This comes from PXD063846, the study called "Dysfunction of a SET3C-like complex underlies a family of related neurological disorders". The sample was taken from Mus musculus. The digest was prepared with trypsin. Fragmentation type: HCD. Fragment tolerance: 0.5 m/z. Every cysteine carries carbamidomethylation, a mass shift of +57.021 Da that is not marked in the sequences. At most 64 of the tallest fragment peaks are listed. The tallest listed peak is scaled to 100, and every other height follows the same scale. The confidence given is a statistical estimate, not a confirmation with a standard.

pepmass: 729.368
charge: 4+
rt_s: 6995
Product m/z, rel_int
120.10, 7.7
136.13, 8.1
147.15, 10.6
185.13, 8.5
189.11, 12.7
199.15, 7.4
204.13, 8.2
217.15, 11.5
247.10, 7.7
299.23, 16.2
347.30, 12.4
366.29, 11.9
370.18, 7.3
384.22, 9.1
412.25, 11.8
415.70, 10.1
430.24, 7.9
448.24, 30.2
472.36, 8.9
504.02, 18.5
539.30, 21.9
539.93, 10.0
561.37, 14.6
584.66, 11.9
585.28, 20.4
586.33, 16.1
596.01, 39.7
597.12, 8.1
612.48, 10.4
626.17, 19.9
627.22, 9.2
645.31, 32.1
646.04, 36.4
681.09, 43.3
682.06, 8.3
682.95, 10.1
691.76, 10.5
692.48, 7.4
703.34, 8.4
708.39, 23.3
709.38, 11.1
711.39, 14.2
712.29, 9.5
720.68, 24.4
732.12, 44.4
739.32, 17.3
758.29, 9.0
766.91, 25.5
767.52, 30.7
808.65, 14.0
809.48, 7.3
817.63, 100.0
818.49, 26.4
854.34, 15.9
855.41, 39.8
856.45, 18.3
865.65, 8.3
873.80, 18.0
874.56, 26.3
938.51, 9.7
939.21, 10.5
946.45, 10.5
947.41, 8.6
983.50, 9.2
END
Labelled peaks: y3^2 185.13, y8^2 504.02, y10^2 596.01, y11^2 645.31, y12^2 681.09, y14^2 766.91, y15^2 817.63, y17^2 938.51, b3 384.22, b6 626.17, b7 739.32, b7^2 370.18, b8 854.34, b11^2 584.66, b13^2 691.76, y4-18 448.24, b13-18^2 682.95, b6 M+1 627.22
Interpretation: HMDGGQIDGQEITATAVLAPW[Trp->Kynurenin]PRPPPR [0.85]
Formula: C127H200N38O39S
Intensity explained: 38%
Protein's organism: Mus musculus
Neutral mass: 2913.443 Da